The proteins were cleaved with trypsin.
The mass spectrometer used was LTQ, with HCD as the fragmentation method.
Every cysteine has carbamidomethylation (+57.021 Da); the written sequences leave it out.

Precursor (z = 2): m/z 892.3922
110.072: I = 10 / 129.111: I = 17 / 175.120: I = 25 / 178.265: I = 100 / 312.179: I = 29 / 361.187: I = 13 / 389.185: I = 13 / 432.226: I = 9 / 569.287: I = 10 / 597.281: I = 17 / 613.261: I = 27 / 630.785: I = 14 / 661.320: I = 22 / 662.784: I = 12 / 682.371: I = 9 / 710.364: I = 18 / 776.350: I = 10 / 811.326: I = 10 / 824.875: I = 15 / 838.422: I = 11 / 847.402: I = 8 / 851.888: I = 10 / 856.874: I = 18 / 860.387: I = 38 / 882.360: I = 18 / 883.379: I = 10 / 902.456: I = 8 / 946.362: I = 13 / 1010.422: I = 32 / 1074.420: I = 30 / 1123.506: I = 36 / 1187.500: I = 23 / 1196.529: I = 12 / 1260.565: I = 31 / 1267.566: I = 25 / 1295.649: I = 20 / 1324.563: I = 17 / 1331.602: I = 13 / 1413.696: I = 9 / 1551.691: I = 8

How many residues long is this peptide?
15 residues.

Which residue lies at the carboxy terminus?
Arginine (R).

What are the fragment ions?
y1 +R 175.120
y4 +FMC 613.261
y7 +AM[Oxidation]D 946.362
y8 +Q 1074.420
y9 +L 1187.500
y10 +H 1324.563
y10^2 662.784
y14^2 856.874
b4 389.185
b6 +AH 597.281
b7 +L 710.364
b8 +Q 838.422
y6-CH4SO 811.326
y7-CH4SO 882.360
y8-CH4SO 1010.422
y9-CH4SO 1123.506
y10-CH4SO 1260.565
y10-CH4SO^2 630.785
y11-CH4SO 1331.602
y13-CH4SO 1551.691
y14-CH4SO^2 824.875
a4 361.187
a6 569.287
a7 682.371
precursor-CH4SO^2 860.387
precursor-H2O^2 883.379
immonium H 110.072

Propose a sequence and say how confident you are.
* APGYAHLQAM[Oxidation]DFMCR (prob. 0.98)